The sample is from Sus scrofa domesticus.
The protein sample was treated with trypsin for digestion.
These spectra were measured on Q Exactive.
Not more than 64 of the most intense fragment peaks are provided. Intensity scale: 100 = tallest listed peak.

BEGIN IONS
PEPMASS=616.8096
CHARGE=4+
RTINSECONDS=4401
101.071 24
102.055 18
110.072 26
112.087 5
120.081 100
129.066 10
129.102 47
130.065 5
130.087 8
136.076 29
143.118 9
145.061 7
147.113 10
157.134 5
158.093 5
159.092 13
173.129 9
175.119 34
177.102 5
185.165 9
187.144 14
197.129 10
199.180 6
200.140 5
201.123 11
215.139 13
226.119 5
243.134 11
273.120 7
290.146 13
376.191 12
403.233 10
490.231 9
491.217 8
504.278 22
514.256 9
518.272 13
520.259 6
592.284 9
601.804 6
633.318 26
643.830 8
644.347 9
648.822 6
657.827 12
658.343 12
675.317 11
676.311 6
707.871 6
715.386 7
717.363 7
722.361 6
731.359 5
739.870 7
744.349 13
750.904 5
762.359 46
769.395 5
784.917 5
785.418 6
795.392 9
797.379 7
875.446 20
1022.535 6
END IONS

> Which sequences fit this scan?
RVFDKYM[Oxidation]TISGFQIEETIDR (0.99)

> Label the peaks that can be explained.
ion	m/z
immonium Q	101.071
immonium E	102.055
immonium R-NH3	112.087
b2-NH3++	120.081
immonium Y	136.076
int(SG)	145.061
y1-NH3	158.093
int(IS-CO)	173.129
y1	175.119
int(TI-CO)	187.144
int(TI-H2O)	197.129
int(IS)	201.123
int(TI)	215.139
int(IE)	243.134
y2-NH3	273.120
y2	290.146
y3	403.233
y4	504.278
b4	518.272
b8-H2O++	520.259
y5	633.318
b11-H2O++	648.822
b11++	657.827
b12-H2O++	722.361
b12++	731.359
y6-H2O	744.349
y6	762.359
b13++	795.392
y7	875.446